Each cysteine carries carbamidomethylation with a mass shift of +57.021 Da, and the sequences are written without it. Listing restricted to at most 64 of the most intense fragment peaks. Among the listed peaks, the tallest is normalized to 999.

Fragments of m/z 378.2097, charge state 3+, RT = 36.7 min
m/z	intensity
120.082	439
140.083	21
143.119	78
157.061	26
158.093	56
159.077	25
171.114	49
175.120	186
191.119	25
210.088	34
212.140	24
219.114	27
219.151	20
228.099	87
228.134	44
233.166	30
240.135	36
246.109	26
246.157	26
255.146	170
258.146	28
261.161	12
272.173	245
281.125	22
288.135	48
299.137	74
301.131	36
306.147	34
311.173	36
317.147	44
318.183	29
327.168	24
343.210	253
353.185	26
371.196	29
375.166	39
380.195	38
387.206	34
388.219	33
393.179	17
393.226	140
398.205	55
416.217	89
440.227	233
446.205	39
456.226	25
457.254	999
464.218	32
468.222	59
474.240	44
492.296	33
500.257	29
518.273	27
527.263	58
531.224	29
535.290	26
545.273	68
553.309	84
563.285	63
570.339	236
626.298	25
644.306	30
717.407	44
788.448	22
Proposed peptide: VASSAFLNAPR [confident]
PTMs: none
Source protein: Ral GTPase-activating protein subunit alpha-1 (RALGAPA1, Q6GYQ0)
Position in protein: 1221-1231
Protein's organism: Homo sapiens
Neutral mass: 1131.607 Da
Residues whose order the peaks leave open: V1-A2
Fragment assignments:
ion	m/z
y1	175.120
y2	272.173
y3	343.210
y4	457.254
y5	570.339
y6	717.407
y7	788.448
b2	171.114
b3	258.146
b5	416.217
b6	563.285
y1-NH3	158.093
y2-NH3	255.146
y4-NH3	440.227
y5-NH3	553.309
b3-H2O	240.135
b4-H2O	327.168
b5-H2O	398.205
b6-H2O	545.273
a2	143.119
a5	388.219
a6	535.290
int. AS	159.077
int. AF-CO	191.119
int. AF	219.114
int. ASS-H2O	228.099
int. LN	228.134
int. FL-CO	233.166
int. ASS	246.109
int. FL	261.161
int. SAF-H2O	288.135
int. SAF	306.147
int. ASSA	317.147
int. SSAF	393.179
imm(F)	120.082

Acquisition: Sample source (organism): Homo sapiens. Proteolysis was carried out with trypsin. Peptide fragmentation: HCD.